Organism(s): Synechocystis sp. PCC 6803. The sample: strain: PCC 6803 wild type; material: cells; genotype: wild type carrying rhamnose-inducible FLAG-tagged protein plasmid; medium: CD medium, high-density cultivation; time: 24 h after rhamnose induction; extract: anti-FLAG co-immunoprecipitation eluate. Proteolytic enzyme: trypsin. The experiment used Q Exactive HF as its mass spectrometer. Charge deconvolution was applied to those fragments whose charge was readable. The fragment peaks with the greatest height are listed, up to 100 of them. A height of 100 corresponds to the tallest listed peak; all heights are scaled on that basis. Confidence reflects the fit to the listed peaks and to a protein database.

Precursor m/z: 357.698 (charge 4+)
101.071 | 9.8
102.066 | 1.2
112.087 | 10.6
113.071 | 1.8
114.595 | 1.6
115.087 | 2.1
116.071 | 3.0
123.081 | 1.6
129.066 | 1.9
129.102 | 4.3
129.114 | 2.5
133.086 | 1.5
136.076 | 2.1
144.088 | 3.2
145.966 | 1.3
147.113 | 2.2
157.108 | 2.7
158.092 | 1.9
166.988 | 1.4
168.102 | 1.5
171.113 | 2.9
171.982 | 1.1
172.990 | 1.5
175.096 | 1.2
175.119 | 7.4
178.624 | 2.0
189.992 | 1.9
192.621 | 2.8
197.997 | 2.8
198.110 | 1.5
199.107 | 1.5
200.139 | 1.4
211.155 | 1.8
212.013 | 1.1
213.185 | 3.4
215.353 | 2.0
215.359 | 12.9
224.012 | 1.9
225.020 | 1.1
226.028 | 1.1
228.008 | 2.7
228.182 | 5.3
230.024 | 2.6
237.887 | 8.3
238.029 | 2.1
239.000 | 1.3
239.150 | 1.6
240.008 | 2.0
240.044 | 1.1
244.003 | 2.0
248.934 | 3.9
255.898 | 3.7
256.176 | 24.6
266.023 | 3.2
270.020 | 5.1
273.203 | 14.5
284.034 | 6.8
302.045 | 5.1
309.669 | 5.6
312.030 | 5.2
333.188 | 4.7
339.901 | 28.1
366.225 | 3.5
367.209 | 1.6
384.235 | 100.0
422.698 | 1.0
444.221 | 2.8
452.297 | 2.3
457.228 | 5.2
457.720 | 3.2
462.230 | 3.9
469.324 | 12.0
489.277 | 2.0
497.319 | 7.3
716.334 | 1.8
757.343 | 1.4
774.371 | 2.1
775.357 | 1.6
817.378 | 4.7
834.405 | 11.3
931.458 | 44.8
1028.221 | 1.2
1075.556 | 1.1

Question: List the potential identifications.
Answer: RVQLPTDRETGR
Reliability: 99%

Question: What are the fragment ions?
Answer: 101.07 (immonium Q) | 112.09 (immonium R-NH3) | 129.11 (a1) | 157.11 (y1-H2O) | 158.09 (y1-NH3) | 171.11 (internal PT-CO) | 175.12 (y1) | 192.62 (b3^2+) | 199.11 (internal PT) | 228.18 (a2) | 239.15 (b2-NH3) | 256.18 (b2) | 309.67 (y5^2+) | 333.19 (y3) | 366.23 (b3-H2O) | 367.21 (b3-NH3) | 384.24 (b3) | 444.22 (y4-H2O) | 457.23 (y8-H2O^2+) | 457.72 (y8-NH3^2+) | 462.23 (y4) | 469.32 (a4) | 497.32 (b4) | 716.33 (y6-NH3) | 817.38 (y7-NH3) | 834.41 (y7) | 931.46 (y8)

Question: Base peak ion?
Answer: The ion observed at m/z 384.235 is b3. It represents the first 3 residues (RVQ), charge 1+.

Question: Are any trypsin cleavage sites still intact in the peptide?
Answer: The number of missed sites is 2: after R1 and R8.

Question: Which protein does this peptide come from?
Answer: Putative RNA-binding protein RbpA (rbpA, Q57014), residues 29 to 40 (other genes whose proteins hold it: 1).